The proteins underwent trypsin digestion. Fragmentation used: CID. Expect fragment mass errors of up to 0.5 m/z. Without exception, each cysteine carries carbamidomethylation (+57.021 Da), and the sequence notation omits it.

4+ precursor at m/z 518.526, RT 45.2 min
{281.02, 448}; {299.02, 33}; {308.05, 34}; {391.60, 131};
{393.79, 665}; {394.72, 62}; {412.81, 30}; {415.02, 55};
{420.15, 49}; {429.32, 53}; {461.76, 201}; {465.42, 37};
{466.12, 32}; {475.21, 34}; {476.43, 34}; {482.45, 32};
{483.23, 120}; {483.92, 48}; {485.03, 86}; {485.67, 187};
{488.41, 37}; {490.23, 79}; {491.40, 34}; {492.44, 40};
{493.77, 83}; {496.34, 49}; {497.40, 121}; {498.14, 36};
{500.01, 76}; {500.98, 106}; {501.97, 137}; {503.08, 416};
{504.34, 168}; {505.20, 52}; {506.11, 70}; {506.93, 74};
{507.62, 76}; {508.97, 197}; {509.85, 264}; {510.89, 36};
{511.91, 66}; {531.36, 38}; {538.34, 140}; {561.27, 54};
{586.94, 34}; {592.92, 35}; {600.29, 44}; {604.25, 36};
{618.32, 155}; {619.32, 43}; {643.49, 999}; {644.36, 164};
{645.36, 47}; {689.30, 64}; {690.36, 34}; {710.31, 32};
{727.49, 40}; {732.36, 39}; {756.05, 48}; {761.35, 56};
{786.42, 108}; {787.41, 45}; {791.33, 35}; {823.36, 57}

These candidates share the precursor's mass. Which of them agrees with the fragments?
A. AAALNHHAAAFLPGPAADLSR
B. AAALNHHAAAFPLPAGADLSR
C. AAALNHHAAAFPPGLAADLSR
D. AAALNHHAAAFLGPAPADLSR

Option B, AAALNHHAAAFPLPAGADLSR.

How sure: secure, 99%
Peak identities:
ion	m/z
y_13 2+ or b_13 2+	643.49
b_8 2+ or y_8 2+	393.79
b_14 3+	461.76
b_16 3+	504.34
y_6	618.32
b_11 2+	538.34
b_12 3+	391.60
y_8 or b_8	786.42
y_4	490.23
y_7	689.30
y_6 M+1	619.32
y_4 M+1	491.40
y_7 M+1	690.36